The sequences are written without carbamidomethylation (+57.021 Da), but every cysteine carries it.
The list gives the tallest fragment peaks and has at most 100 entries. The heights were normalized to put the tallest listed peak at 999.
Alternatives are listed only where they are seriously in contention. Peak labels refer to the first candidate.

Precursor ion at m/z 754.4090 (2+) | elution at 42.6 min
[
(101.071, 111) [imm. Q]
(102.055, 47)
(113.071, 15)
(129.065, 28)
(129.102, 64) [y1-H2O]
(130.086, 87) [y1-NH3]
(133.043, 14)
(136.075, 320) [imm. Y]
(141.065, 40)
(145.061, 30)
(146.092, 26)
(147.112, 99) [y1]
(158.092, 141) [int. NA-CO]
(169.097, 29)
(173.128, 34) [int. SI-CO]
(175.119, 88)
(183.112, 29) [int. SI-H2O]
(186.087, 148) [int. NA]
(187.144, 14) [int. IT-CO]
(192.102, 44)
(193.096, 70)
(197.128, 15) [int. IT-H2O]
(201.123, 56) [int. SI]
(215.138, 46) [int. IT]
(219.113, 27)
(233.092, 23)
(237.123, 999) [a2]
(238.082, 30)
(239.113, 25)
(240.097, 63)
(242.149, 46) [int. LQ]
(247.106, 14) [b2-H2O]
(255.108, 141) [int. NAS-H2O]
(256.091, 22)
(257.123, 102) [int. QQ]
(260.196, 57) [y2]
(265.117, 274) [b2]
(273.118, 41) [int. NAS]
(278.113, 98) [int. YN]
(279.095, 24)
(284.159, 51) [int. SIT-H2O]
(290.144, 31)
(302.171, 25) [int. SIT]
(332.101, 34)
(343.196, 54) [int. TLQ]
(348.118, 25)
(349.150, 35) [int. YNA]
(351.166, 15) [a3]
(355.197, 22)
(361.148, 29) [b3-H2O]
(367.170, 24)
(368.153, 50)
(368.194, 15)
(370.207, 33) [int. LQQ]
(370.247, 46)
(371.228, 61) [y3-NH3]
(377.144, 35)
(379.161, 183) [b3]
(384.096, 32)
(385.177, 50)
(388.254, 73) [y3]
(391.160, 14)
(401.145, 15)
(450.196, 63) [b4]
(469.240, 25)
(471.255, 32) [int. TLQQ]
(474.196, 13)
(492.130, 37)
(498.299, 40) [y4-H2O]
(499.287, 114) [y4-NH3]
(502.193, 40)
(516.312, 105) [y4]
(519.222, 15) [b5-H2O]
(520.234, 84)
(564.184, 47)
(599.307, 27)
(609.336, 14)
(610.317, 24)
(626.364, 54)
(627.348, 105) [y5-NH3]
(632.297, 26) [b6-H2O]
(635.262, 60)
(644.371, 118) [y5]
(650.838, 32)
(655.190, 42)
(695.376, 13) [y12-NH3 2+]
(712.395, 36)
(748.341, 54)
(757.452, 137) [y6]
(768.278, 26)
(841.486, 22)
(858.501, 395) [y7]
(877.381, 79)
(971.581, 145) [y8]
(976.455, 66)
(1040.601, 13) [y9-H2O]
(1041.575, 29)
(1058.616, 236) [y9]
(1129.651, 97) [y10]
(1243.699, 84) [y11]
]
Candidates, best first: {"TYNASITLQQQLK": "99%"}
Modified residues: none | Theoretical neutral mass: 1506.8042 Da | Precursor mass error: -0.5 ppm | Matched intensity: 74% | Cleavages seen: 11 of 12 | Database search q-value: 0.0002 | Protein: DNA topoisomerase 1 (TOP1, P11387) | Taxon: Homo sapiens

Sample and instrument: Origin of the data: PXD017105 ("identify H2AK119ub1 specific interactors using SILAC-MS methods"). Taxonomy: Homo sapiens. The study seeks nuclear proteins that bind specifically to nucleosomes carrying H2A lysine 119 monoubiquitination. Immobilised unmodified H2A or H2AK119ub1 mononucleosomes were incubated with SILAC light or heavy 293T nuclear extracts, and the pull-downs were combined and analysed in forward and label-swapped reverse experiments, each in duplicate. Sample details: strain: HEK293T; material: nuclear extract pull-down; extract: mononucleosome pull-down, in-gel digest; bait: H2AK119ub1 mononucleosome and unmodified H2A mononucleosome mixed. Protease: trypsin. The measurements used Q Exactive as the mass spectrometer and HCD for fragmentation.